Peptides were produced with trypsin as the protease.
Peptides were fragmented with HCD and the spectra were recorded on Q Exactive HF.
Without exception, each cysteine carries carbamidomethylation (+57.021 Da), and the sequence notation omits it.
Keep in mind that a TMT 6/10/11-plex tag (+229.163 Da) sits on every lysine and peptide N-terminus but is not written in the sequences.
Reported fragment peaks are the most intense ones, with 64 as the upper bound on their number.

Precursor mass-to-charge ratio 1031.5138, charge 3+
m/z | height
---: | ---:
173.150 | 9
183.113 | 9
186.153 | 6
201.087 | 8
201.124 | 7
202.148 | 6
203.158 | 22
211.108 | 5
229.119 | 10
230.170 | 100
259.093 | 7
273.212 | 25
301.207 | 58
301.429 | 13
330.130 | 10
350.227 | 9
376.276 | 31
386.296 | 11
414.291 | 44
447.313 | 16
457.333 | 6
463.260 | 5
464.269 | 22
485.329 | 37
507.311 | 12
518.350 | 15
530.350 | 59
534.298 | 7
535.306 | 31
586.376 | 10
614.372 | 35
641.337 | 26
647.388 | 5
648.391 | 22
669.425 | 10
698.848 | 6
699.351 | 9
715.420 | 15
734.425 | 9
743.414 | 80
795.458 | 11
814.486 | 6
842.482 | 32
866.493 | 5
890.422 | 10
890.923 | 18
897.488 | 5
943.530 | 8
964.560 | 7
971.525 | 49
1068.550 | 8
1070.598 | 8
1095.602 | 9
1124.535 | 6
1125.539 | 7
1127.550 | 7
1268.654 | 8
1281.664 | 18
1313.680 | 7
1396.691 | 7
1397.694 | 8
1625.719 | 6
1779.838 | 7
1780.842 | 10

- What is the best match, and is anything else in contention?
  ALAEEVEVQDGPNDDGEMFMRPGK, 0.99

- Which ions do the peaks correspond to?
  230.170 = tag ion, 743.414 = b5, 530.350 = y3, 301.207 = b1, 971.525 = b7, 414.291 = b2, 485.329 = b3, 614.372 = b4, 842.482 = b6, 376.276 = y1, 641.337 = y9^2, 273.212 = a1, 890.923 = y14^2 iso1, 1281.664 = y9, 715.420 = a5, 386.296 = a2, 890.422 = y14^2, 1780.842 = y14 iso1, 586.376 = a4, 669.425 = y4-NH3, 229.119 = internal EV, 330.130 = internal AEE, 699.351 = y10^2 iso1, 1095.602 = y7, 1397.694 = y10 iso1, 201.087 = internal AE, 943.530 = a7, 1070.598 = b8, 1779.838 = y14, 201.124 = internal EV-CO, 1313.680 = b10, 964.560 = y6, 1396.691 = y10, 259.093 = internal EE, 698.848 = y10^2, 457.333 = a3, 814.486 = a6, 211.108 = internal EV-H2O

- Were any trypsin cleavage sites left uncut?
  No, none.

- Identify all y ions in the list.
  y1, y3, y6, y7, y9, y10 and y14.

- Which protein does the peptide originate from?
  Cytochrome c1, heme protein, mitochondrial (Cyc1, Q9D0M3), residues 147 to 170.